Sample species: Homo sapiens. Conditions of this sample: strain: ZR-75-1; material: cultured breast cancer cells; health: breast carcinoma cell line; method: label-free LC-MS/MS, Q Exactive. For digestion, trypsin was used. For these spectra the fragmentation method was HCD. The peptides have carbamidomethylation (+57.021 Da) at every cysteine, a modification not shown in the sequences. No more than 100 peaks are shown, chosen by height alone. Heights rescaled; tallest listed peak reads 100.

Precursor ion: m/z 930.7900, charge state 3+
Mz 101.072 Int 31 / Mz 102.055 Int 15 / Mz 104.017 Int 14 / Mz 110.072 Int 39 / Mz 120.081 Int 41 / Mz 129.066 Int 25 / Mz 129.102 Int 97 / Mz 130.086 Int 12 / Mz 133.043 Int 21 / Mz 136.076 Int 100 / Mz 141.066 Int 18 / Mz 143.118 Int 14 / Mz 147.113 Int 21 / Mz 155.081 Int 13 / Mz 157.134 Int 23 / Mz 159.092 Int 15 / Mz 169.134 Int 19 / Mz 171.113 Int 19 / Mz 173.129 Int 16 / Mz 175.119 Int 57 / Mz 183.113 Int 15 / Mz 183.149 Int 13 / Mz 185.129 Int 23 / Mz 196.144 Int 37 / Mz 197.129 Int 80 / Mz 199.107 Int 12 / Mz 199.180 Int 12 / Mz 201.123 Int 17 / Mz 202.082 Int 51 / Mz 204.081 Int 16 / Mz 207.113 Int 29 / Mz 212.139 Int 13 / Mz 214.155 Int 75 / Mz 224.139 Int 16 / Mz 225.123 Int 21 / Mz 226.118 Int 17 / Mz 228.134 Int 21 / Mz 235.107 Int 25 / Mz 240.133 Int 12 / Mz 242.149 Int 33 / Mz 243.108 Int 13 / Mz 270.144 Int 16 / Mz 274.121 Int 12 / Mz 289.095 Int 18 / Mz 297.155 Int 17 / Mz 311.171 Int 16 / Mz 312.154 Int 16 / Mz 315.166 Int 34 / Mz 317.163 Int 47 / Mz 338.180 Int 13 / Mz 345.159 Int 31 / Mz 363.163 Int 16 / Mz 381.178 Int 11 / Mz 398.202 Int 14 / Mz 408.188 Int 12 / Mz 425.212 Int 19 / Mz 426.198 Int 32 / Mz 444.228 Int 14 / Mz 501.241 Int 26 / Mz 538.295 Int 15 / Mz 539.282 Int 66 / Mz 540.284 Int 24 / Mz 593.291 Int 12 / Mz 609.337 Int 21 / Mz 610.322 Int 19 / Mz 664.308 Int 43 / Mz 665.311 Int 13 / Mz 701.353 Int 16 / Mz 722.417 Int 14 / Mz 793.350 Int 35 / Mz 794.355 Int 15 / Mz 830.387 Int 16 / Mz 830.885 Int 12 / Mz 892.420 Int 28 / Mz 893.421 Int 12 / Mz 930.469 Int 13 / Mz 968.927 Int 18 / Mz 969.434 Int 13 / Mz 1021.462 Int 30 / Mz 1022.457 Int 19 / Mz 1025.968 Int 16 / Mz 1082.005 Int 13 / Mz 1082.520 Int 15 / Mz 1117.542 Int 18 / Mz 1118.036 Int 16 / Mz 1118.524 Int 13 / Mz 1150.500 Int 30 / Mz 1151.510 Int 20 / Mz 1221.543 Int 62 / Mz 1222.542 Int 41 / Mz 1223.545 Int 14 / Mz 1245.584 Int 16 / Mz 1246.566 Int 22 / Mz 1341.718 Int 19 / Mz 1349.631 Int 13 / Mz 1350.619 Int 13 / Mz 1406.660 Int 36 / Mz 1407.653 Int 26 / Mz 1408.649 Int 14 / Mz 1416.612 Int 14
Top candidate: QLSNLALLCQNQGKAEEVEYYYR at M+1, 0.90
PTMs: only the fixed ones; Molecular formula: C122H189N33O40S; Monoisotopic mass: 2788.3490 Da; Stretches of unproven order: Q1-L2, S3-L5, C9-Q12
Explained peaks: 175.119 (y1 +R); 338.180 (y2 +Y); 501.241 (y3 +Y); 664.308 (y4 +Y); 793.350 (y5 +E); 892.420 (y6 +V); 1021.462 (y7 +E); 1150.500 (y8 +E); 1221.543 (y9 +A); 1349.631 (y10 +K); 1406.660 (y11 +G); 968.927 (y15^2+); 1082.005 (y17^2+ +LL); 1117.542 (y18^2+ +A); 242.149 (b2 +QL); 224.139 (b2-18); 225.123 (b2-17); 311.171 (b3-18); 312.154 (b3-17); 425.212 (b4-18); 426.198 (b4-17); 538.295 (b5-18); 539.282 (b5-17); 609.337 (b6-18); 610.322 (b6-17); 722.417 (b7-18); 101.072 (a1); 214.155 (a2); 157.134 (internal LA-28); 173.129 (internal LS-28); 183.113 (internal LS-18); 185.129 (internal LA); 201.123 (internal LS); 202.082 (internal SN); 228.134 (internal NL); 243.108 (internal QN); 274.121 (internal LC); 289.095 (internal CQ); 297.155 (internal LSN-18); 315.166 (internal LSN); 102.055 (imm(E)); 133.043 (imm(C(cam))); 136.076 (imm(Y)); 540.284 (b5-17 M+1); 665.311 (y4 M+1); 794.355 (y5 M+1); 893.421 (y6 M+1); 969.434 (y15^2+ M+1); 1022.457 (y7 M+1); 1118.036 (y18^2+ M+1); 1151.510 (y8 M+1); 1222.542 (y9 M+1); 1223.545 (y9 M+2); 1407.653 (y11 M+1); 1408.649 (y11 M+2)